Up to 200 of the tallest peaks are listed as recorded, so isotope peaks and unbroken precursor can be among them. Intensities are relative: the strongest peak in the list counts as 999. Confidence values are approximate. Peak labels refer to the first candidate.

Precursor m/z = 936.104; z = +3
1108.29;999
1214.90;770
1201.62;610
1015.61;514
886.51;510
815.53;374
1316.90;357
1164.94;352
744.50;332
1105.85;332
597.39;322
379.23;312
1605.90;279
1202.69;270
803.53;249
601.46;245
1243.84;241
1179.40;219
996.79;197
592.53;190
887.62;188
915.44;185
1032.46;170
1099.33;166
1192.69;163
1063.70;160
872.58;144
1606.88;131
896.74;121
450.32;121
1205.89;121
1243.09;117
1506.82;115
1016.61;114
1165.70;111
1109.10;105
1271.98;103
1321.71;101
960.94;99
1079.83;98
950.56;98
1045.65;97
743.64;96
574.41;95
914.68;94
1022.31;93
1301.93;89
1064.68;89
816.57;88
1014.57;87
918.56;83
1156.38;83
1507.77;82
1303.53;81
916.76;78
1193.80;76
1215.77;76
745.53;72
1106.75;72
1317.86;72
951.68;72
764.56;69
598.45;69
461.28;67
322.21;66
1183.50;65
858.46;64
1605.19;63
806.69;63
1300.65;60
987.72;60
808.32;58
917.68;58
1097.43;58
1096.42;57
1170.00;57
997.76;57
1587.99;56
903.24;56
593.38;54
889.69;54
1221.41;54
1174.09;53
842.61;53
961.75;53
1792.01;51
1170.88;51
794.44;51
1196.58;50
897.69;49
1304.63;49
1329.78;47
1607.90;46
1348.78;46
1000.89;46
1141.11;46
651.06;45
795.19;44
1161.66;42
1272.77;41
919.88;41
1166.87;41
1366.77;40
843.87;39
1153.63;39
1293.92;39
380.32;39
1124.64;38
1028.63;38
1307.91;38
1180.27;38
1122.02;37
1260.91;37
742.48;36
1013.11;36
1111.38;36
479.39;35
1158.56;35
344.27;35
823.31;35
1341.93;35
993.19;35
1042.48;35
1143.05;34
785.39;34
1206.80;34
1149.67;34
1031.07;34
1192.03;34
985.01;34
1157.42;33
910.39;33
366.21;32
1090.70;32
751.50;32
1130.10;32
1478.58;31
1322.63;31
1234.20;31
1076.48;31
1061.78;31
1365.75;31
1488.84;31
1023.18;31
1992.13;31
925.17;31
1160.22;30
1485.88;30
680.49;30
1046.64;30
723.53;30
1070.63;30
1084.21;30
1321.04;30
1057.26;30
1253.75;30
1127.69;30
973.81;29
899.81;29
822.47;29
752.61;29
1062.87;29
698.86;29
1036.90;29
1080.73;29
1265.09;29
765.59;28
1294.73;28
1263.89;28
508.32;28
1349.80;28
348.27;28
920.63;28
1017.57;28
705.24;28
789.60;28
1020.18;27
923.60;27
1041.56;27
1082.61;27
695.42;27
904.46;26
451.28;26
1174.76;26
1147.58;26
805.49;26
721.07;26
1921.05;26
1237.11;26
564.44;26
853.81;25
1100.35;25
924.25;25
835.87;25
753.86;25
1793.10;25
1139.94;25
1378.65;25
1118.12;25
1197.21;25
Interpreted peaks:
mz,ion
322.21,y2
379.23,y3
450.32,y4
597.39,y5
744.50,y6
815.53,y7
886.51,y8
1015.61,y9
1201.62,y10
601.46,y10++
1300.65,y11
1485.88,y13
743.64,y13++
872.58,y15++
1022.31,y18++
1079.83,y19++
1108.29,y20++
1164.94,y21++
1271.98,y23++
366.21,b3
479.39,b4
592.53,b5
764.56,b7
950.56,b9
1063.70,b10
1192.69,b11
1321.71,b12
1378.65,b13
1506.82,b14
1605.90,b15
1792.01,b16
896.74,b16++
1921.05,b17
960.94,b17++
1992.13,b18
996.79,b18++
1032.46,b19++
1105.85,b20++
1179.40,b21++
1214.90,b22++
1243.09,b23++
1316.90,b24++
1099.33,y20-H2O++
348.27,b3-H2O
574.41,b5-H2O
1045.65,b10-H2O
1205.89,b22-H2O++
803.53,b8-H2O or b15++
380.32,y3 M+1
451.28,y4 M+1
593.38,b5 M+1
598.45,y5 M+1
745.53,y6 M+1
765.59,b7 M+1
816.57,y7 M+1
887.62,y8 M+1
951.68,b9 M+1
1016.61,y9 M+1
1046.64,b10-H2O M+1
1064.68,b10 M+1
1193.80,b11 M+1
1202.69,y10 M+1
1322.63,b12 M+1
1507.77,b14 M+1
1606.88,b15 M+1
1793.10,b16 M+1
Interpretation: TYTLLGDGEIEEGQVWEAAM(ox)FAGFR
Confidence: almost certain, 99%
Alternatives: -
Modified residues: oxidation on M20; Calculated mass: 2805.2956 Da; Explained intensity: 66%; Bonds covered: 22 of 24; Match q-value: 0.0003; Measured neutral mass: 2805.290 Da; Residues the ladder does not order: T1-Y2, G8-E9

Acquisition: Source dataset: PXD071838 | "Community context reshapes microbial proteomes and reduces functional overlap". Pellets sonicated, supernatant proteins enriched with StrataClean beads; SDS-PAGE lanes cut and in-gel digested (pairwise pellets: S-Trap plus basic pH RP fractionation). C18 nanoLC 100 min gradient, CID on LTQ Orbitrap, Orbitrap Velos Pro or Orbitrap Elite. The protease used was trypsin. Precursor fragmentation: CID. Expect fragment mass errors of up to 0.5 m/z.